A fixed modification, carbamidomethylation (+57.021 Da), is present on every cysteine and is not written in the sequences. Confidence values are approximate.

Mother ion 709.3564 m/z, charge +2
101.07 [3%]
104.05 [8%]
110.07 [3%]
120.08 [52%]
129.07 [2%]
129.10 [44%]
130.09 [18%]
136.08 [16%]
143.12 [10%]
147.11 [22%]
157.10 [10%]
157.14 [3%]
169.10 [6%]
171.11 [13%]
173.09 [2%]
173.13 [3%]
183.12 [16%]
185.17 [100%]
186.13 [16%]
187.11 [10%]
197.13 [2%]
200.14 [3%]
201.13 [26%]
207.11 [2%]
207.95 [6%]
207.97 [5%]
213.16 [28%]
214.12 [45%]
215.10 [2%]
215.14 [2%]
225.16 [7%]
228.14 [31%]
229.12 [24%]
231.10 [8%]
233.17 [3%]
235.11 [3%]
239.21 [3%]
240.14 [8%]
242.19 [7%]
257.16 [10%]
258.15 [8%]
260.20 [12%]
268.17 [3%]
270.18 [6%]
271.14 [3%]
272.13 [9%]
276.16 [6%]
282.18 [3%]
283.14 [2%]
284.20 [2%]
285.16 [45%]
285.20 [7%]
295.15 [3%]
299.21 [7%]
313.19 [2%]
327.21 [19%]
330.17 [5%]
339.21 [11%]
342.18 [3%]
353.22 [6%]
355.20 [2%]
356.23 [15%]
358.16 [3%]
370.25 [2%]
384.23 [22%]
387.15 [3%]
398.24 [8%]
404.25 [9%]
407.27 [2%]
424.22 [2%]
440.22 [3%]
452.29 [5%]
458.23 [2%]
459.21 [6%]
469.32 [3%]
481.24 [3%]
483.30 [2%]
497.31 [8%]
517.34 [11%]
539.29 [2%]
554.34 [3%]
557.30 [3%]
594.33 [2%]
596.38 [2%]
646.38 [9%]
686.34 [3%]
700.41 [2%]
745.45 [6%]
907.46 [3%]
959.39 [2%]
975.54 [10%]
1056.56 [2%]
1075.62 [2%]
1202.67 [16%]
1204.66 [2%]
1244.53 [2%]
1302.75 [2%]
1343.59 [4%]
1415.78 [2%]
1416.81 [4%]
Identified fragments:
  147.11 y1
  276.16 y2
  171.11 b2
  285.16 b3
  384.23 b4
  497.31 b5
  129.10 y1-H2O
  130.09 y1-NH3
  258.15 y2-H2O
  143.12 a2
  257.16 a3
  356.23 a4
  469.32 a5
Ranking: {"GLNVIQ[+0.9840]SSINDEK": "very low", "GLNVIQSSIN[+0.9840]DEK": "very low", "GLNVIQSSINDEK picked at isotope +1": "very low"}
Precursor neutral mass: 1416.698 Da

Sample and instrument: This one is from Borreliella burgdorferi. Recorded for this sample: strain: B31; time: stationary phase; method: Q Exactive.